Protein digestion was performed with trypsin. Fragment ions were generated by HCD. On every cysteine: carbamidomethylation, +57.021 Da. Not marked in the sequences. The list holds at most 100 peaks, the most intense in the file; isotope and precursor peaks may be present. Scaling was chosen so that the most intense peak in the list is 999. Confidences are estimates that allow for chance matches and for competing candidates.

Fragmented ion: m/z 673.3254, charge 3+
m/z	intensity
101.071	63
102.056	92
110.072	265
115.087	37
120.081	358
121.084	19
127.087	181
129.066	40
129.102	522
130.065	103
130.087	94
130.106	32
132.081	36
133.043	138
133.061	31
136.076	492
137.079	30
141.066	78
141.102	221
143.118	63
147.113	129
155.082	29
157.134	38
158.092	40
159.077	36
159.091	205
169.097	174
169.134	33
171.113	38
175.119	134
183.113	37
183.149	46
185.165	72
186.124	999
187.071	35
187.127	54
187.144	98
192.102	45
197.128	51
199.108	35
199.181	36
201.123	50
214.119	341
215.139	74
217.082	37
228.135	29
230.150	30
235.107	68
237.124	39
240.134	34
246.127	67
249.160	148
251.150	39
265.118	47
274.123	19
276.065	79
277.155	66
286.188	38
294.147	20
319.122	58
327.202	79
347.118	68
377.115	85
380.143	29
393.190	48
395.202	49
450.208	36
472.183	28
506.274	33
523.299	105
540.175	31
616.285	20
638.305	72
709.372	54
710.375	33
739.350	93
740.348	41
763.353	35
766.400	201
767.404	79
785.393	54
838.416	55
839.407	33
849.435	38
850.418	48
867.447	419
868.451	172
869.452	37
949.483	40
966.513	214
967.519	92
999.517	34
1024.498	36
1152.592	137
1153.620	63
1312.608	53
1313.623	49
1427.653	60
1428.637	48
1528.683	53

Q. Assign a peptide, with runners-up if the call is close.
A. NVIYTDCWVTGWGYRK
Posterior probability: 0.99
Close rivals: n/a

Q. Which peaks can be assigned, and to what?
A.
ion	m/z
y1+	147.11
y4+	523.30
y5+	709.37
y6+	766.40
y7+	867.45
y8+	966.51
y9+	1152.59
y11+	1427.65
b2+	214.12
b3+	327.20
y1-H2O+	129.10
y1-NH3+	130.09
y2-NH3+	286.19
y4-NH3+	506.27
y7-H2O+	849.44
y7-NH3+	850.42
y8-NH3+	949.48
a2+	186.12
internal TG-H2O	141.07
internal TG	159.08
internal VT-H2O	183.11
internal VT	201.12
internal TD	217.08
internal YT-CO	237.12
internal IY-CO	249.16
internal YT	265.12
internal DC	276.07
internal IY	277.16
internal CW-CO	319.12
internal CW	347.12
internal TDC	377.12
internal YTD	380.14
internal YTDC	540.18
imm C(cam)	133.04
imm Y	136.08
imm W	159.09
y1-H2O+ M+1	130.11
imm Y M+1	137.08
a2+ M+1	187.13
y5+ M+1	710.38
y6+ M+1	767.40
y7+ M+1	868.45
y7+ M+2	869.45
y8+ M+1	967.52

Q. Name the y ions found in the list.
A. y1, y4, y5, y6, y7, y8, y9 and y11.